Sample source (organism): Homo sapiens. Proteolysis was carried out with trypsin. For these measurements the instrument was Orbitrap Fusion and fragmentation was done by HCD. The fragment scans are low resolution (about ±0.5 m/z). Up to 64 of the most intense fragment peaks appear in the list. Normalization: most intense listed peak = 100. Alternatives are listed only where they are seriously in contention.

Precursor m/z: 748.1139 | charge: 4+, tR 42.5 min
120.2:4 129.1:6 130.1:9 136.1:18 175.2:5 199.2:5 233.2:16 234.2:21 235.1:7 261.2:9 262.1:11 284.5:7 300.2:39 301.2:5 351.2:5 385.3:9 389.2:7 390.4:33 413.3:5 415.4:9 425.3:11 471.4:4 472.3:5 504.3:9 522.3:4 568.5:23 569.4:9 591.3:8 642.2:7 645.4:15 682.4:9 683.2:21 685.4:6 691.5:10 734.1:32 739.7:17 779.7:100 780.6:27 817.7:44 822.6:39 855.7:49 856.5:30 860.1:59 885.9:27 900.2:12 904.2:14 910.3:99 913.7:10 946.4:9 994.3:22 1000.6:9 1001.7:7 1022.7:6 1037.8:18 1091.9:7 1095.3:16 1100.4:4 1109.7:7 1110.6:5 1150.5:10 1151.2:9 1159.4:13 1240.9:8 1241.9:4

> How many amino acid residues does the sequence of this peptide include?
29 amino acid residues.

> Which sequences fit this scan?
ADLIPYQDSPEGPDHSSASSGVPNPPKAR, near certain, 99%

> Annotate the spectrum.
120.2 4 ?
129.1 6 ?
130.1 9 ?
136.1 18 Imm-Y
175.2 5 y1
199.2 5 ?
233.2 16 ?
234.2 21 ?
235.1 7 ?
261.2 9 ?
262.1 11 ?
284.5 7 ?
300.2 39 b3
301.2 5 ?
351.2 5 ?
385.3 9 a4
389.2 7 ?
390.4 33 y7++
413.3 5 b4
415.4 9 ?
425.3 11 ?
471.4 4 y4
472.3 5 ?
504.3 9 ?
522.3 4 ?
568.5 23 y5
569.4 9 y5 iso1
591.3 8 ?
642.2 7 ?
645.4 15 a6
682.4 9 y6
683.2 21 ?
685.4 6 ?
691.5 10 ?
734.1 32 ?
739.7 17 ?
779.7 100 y7
780.6 27 y7 iso1
817.7 44 ?
822.6 39 ?
855.7 49 ?
856.5 30 ?
860.1 59 y25+++
885.9 27 ?
900.2 12 ?
904.2 14 ?
910.3 99 ?
913.7 10 ?
946.4 9 ?
994.3 22 y20++
1000.6 9 ?
1001.7 7 ?
1022.7 6 y10
1037.8 18 y21++
1091.9 7 ?
1095.3 16 y22++
1100.4 4 b10
1109.7 7 y11
1110.6 5 y11 iso1
1150.5 10 ?
1151.2 9 ?
1159.4 13 y23++
1240.9 8 y24++
1241.9 4 ?